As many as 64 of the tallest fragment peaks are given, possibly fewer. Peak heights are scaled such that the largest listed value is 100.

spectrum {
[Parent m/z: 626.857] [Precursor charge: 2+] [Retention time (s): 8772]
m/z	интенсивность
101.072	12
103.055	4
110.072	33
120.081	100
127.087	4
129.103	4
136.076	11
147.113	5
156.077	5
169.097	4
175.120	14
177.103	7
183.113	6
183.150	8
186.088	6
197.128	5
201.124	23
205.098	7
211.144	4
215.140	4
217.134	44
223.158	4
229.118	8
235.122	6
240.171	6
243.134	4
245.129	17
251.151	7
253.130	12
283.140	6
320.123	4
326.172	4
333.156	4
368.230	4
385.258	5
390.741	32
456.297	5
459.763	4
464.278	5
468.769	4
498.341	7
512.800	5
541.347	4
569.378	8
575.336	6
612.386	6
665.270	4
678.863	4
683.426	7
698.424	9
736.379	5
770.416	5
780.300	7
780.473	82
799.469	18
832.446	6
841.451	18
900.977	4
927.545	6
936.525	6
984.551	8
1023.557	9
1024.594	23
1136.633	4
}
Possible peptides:
1. EVPFPANPILR (confidence 95%)
Mods: none
Molecular formula: C59H93N15O15
Calculated monoisotopic mass: 1251.6976 Da
Intensity explained: 59%
Cleavages seen: 7 of 10
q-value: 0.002
Neutral mass: 1251.699 Da
Order taken from the database: E1-V2, P8-L10
Labelled peaks: {"immonium F": 120.081, "internal PA": 169.097, "y1+": 175.120, "internal PI-CO": 183.150, "internal AN": 186.088, "internal VP": 197.128, "a2+": 201.124, "internal PI": 211.144, "internal PF-CO": 217.134, "b2+": 229.118, "internal PF": 245.129, "internal PAN": 283.140, "b3+": 326.172, "y7++": 390.741, "y8++": 464.278, "y4+": 498.341, "y9++": 512.800, "y5+": 612.386, "y6+": 683.426, "y7+": 780.473, "y8+": 927.545, "y9+": 1024.594}

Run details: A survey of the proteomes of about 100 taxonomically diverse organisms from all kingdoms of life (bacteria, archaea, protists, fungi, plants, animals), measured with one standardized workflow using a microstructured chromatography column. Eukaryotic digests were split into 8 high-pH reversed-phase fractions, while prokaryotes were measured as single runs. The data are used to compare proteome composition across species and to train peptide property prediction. Experimental condition: organism: Gallus gallus; fraction: high-pH fraction 7. Digestion: trypsin. Measured on Q Exactive (HCD).